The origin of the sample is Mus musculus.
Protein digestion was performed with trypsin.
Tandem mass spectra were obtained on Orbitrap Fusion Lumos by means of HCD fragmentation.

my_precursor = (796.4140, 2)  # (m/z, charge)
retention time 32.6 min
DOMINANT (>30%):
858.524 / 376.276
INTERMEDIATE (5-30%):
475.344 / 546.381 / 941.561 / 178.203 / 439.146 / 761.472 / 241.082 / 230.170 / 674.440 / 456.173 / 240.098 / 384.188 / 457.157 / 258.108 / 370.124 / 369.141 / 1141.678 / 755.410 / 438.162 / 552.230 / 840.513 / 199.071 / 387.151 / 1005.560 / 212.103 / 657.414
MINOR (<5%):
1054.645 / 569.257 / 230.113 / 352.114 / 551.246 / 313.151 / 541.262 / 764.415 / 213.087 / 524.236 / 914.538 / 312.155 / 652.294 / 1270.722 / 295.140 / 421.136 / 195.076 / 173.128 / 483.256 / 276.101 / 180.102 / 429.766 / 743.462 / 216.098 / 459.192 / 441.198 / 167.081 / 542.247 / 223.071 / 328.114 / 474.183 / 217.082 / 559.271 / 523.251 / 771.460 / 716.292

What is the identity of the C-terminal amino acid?
Lysine (K).

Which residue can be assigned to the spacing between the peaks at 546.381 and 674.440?
The residue mass of glutamine (Q) is 128.059, which matches the gap of 128.059.

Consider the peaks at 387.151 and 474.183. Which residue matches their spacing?
The gap comes to 87.032. The residue that fits is serine (S), residue mass 87.032.

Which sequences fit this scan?
QEESLM[Oxidation]PSQAVK[TMT6plex] [almost certain]

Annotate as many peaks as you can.
199.07: int. ES-H2O, 216.10: int. SQ, 217.08: int. ES, 230.11: a2, 230.17: intact tag, 240.10: b2-H2O, 241.08: b2-NH3, 258.11: b2, 295.14: int. PSQ-H2O, 313.15: int. PSQ, 369.14: b3-H2O, 370.12: b3-NH3, 376.28: y1, 384.19: int. PSQA, 387.15: b3, 429.77: y6 2+, 456.17: b4-H2O, 457.16: b4-NH3, 474.18: b4, 475.34: y2, 483.26: int. PSQAV, 546.38: y3, 569.26: b5-H2O, 657.41: y4-NH3, 674.44: y4, 716.29: b6-H2O, 743.46: y5-H2O, 761.47: y5, 764.42: precursor-CH4SO 2+, 840.51: y6-H2O, 858.52: y6, 941.56: y7-CH4SO, 1005.56: y7, 1054.65: y8-CH4SO, 1141.68: y9-CH4SO, 1270.72: y10-CH4SO

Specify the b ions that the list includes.
b2, b3 and b4.

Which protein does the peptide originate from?
EH domain-containing protein 1 (Ehd1, Q9WVK4), residues 399 to 410.

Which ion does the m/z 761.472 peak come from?
m/z 761.472 represents y5, namely the last 5 residues (SQAVK), charge 1+.

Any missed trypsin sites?
Zero missed sites.